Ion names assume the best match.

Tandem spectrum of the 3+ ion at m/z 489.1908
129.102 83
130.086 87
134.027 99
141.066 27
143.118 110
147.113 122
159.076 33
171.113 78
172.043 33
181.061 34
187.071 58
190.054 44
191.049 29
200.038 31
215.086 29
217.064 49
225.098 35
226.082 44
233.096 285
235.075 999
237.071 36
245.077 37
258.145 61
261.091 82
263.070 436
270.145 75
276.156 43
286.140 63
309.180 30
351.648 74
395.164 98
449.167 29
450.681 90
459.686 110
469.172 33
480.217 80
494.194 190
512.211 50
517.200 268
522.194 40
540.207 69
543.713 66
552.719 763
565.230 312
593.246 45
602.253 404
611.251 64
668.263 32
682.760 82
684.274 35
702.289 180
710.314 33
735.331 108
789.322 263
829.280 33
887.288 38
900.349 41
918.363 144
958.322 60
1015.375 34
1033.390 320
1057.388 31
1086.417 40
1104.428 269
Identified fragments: 147.11 [y1], 276.16 [y2], 494.19 [y4], 565.23 [y5], 702.29 [y6], 351.65 [y6++], 789.32 [y7], 395.16 [y7++], 918.36 [y8], 459.69 [y8++], 1033.39 [y9], 517.20 [y9++], 1104.43 [y10], 552.72 [y10++], 602.25 [y11++], 682.76 [y12++], 263.07 [b2], 129.10 [y1-H2O], 130.09 [y1-NH3], 258.15 [y2-H2O], 684.27 [y6-H2O], 900.35 [y8-H2O], 450.68 [y8-H2O++], 1015.38 [y9-H2O], 1086.42 [y10-H2O], 543.71 [y10-H2O++], 593.25 [y11-H2O++], 235.08 [a2], 143.12 [int. VA-CO], 159.08 [int. AD-CO], 171.11 [int. VA], 187.07 [int. AD], 225.10 [int. SH], 233.10 [int. C(cm)V-CO], 245.08 [int. DE], 261.09 [int. C(cm)V], 286.14 [int. VAD], 469.17 [int. DESH]
Putative peptide: TC(cm)VADESHAGC(cm)EK - almost certain
Mods: carboxymethylation on C2 and carboxymethylation on C11
Chemical formula: C56H88N16O26S2
Calculated mass: 1464.5497 Da
Error: +0.6 ppm
Cleavages seen: 11 of 12
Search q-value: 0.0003
Source protein: Albumin (ALB, P02769)
Location: 76-88
Precursor neutral mass: 1464.551 Da
Order not fixed by the main ion series: G10-C11

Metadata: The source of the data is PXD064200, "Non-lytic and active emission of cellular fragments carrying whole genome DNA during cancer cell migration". In terms of species, the sample is from Mus musculus. The proteins had been digested by trypsin. Instrument = Orbitrap Fusion.